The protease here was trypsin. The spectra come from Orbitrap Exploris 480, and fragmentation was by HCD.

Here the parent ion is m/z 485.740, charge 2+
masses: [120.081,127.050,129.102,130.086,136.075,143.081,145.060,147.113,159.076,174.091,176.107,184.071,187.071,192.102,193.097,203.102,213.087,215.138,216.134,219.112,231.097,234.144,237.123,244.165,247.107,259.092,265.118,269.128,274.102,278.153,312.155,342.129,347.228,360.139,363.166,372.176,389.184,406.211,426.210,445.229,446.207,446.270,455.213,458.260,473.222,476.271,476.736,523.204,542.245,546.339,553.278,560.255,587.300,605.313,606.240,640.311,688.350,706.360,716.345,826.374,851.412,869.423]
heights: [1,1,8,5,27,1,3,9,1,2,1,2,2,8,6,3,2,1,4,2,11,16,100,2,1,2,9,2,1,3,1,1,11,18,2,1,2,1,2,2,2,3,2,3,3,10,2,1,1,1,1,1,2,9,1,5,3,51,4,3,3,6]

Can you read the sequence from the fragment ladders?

Precursor: m/z 485.740; charge: 2+; neutral mass: 969.465 Da.

The y series is read from the C-terminus and starts from water plus a proton (19.018):
y1 147.113: +128.095 = K
y2 234.144: +87.031 = S
y3 347.228: +113.084 = L/I
y4 476.271: +129.043 = E
y5 605.313: +129.042 = E
y6 706.360: +101.047 = T
y7 869.423: +163.063 = Y
From the final y ion to the whole peptide (MH+): 101.05 = T

The peptide assignment is TYTEELSK, for which the calculated mass is 969.465 Da. Note that the steps do not separate L from I.

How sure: 99%
Fragment matches:
- y1, 147.11
- y2, 234.14
- y3, 347.23
- y4, 476.27
- y5, 605.31
- y6, 706.36
- y7, 869.42
- b2, 265.12
- y1-H2O, 129.10
- y1-NH3, 130.09
- y2-H2O, 216.13
- y4-H2O, 458.26
- y5-H2O, 587.30
- y6-H2O, 688.35
- y7-H2O, 851.41
- y7-H2O^2, 426.21
- b2-H2O, 247.11
- b5-H2O, 606.24
- a2, 237.12
- precursor-H2O^2, 476.74
- TE-CO internal, 203.10
- TE-H2O internal, 213.09
- TE internal, 231.10
- EE internal, 259.09
- TEE-H2O internal, 342.13
- TEE internal, 360.14
- EEL internal, 372.18
- TEEL internal, 473.22
- YTEE internal, 523.20
- immonium Y, 136.08